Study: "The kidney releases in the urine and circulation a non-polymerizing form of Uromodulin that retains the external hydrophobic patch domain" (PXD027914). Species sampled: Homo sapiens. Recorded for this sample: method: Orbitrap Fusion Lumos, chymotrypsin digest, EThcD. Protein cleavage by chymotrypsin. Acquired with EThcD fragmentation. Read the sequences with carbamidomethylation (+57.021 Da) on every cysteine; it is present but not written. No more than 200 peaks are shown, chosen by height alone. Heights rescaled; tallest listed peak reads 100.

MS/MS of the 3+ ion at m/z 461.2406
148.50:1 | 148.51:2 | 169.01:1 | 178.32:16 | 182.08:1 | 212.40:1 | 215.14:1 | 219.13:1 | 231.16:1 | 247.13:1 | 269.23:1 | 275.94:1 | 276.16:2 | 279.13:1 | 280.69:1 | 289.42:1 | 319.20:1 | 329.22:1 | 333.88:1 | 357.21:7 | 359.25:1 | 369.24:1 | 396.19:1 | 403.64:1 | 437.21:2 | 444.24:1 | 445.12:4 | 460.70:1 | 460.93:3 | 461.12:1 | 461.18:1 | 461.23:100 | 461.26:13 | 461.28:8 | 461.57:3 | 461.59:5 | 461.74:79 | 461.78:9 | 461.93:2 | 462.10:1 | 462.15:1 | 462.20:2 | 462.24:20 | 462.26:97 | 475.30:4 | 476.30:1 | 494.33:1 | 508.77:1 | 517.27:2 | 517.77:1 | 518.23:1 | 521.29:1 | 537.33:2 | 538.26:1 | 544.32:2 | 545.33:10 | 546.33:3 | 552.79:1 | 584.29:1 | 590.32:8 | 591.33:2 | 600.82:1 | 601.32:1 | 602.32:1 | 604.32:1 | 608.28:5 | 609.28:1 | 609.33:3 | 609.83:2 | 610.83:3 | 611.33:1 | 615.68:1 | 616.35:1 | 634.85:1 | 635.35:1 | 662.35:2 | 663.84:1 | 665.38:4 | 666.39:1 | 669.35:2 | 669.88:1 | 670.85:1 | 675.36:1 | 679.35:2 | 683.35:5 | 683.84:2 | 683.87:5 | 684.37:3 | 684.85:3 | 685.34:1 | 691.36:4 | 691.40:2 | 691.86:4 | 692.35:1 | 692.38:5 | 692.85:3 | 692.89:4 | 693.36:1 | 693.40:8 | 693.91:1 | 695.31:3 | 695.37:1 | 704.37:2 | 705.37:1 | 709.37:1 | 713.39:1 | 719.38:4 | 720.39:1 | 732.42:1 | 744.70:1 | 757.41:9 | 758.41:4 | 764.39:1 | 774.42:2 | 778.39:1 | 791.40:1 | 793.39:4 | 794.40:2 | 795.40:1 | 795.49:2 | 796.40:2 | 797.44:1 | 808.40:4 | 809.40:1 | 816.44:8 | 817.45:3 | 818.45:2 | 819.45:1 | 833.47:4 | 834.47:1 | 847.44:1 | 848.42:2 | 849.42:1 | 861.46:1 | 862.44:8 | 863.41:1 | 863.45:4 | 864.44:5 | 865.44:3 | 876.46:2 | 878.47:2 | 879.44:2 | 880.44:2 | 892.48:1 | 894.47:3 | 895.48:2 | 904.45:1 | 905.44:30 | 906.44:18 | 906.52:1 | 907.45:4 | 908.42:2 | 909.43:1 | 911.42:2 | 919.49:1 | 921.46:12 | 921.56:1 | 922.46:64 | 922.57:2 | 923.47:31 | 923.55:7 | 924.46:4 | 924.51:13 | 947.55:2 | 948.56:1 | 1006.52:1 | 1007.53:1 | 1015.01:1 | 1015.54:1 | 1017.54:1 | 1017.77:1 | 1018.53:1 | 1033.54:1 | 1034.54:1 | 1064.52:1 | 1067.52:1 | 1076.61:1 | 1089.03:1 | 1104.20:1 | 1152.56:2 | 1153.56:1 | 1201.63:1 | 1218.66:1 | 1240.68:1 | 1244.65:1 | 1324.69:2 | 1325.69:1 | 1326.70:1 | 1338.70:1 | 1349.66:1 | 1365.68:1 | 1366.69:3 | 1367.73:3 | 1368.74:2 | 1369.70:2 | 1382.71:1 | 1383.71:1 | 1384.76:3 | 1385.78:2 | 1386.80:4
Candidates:
1) TISRDNAKNSLY 90%
Modified residues: none
Calculated monoisotopic mass: 1380.6997 Da
Bond coverage: 8 of 11
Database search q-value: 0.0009
Neutral mass: 1380.700 Da
Peaks accounted for: 590.32 (c5+), 475.30 (c4+), 691.36 (parent++), 793.39 (z7+), 691.86 (parent++ iso1), 609.33 (c11++), 609.83 (c11++ iso1), 704.37 (c6+), 591.33 (c5+ iso1), 908.42 (z8+), 794.40 (z7+H+), 1152.56 (z10+H+), 584.29 (y10++), 231.16 (c2-H+), 791.40 (y7-H2O+), 552.79 (c10++), 600.82 (b11++), 695.37 (y6+), 182.08 (y1+), 1017.54 (c9+), 476.30 (c4+ iso1), 1064.52 (z9+), 705.37 (c6+ iso1), 1153.56 (z10+H+ iso1), 909.43 (z8+H+), 215.14 (b2+), 601.32 (b11++ iso1), 319.20 (c3+), 795.40 (z7+H+ iso1)